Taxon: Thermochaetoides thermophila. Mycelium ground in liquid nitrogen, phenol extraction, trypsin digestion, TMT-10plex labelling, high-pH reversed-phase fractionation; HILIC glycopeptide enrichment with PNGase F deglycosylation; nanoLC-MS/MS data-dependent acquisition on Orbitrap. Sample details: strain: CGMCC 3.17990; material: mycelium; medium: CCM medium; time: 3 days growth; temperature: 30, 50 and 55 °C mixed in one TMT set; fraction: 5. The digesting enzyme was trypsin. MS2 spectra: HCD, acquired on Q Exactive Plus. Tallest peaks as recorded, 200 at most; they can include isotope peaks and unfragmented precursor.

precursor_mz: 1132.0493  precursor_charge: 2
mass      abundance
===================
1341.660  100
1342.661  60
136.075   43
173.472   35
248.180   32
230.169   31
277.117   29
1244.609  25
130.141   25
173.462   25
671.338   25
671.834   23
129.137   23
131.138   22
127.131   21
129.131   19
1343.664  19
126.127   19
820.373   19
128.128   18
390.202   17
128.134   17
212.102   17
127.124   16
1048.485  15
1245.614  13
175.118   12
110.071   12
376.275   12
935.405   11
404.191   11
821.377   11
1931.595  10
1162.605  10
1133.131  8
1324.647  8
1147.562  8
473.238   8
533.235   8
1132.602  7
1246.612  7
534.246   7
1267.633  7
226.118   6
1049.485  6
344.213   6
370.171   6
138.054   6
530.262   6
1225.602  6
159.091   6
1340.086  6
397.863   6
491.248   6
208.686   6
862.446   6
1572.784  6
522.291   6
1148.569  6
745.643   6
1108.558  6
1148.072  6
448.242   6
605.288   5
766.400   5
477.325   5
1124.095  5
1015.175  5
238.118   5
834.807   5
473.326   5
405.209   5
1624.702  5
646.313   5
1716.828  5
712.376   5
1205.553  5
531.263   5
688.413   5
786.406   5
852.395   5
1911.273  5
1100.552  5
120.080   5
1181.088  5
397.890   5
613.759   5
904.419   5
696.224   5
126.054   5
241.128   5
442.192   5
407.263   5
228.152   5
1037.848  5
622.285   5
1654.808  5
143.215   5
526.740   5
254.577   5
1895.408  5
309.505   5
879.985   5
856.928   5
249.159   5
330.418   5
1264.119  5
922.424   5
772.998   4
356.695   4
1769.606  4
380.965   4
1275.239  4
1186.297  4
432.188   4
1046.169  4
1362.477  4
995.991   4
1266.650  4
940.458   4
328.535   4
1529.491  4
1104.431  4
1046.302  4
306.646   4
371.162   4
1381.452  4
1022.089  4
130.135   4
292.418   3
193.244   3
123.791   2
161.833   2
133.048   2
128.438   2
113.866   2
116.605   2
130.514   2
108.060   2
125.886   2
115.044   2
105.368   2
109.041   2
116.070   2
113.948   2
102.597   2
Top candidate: (+42.01)-AYLTGPNYPPVLDNTAETER 99%
PTMs: acetylation on the N-terminus | Elemental formula: C100H151N25O35 | Calculated mass: 2262.0804 Da | Backbone bonds with an ion: 13 of 19 | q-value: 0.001 | Source protein: Glutathione synthetase (CTHT_0023990, G0S540) | Protein positions: 2-21 | Species: Chaetomium thermophilum | Precursor neutral mass: 2262.084 Da | Order not fixed by the main ion series: A1-Y2, G5-Y8, N14-T15, T18-E19
Annotation:
  126.13 reporter
  127.12 reporter
  127.13 reporter
  128.13 reporter
  128.13 reporter
  129.13 reporter
  129.14 reporter
  130.14 reporter
  130.14 reporter
  131.14 reporter
  136.08 Imm-Y
  175.12 y1
  277.12 b2
  370.17 int(TGPN)
  390.20 b3
  405.21 y3
  407.26 int(PPVL)
  432.19 int(GPNY)
  473.24 b4-H2O
  491.25 b4
  522.29 int(PPVLD)
  530.26 b5-H2O
  534.25 y4
  605.29 y5
  671.34 y12(2+)
  671.83 y12(2+)+i
  820.37 y7
  821.38 y7+i
  904.42 b8-H2O
  922.42 b8
  935.41 y8
  1048.49 y9
  1049.49 y9+i
  1147.56 y10
  1148.57 y10+i
  1244.61 y11
  1245.61 y11+i
  1246.61 y11+2i
  1324.65 y12-NH3
  1341.66 y12
  1342.66 y12+i
  1343.66 y12+2i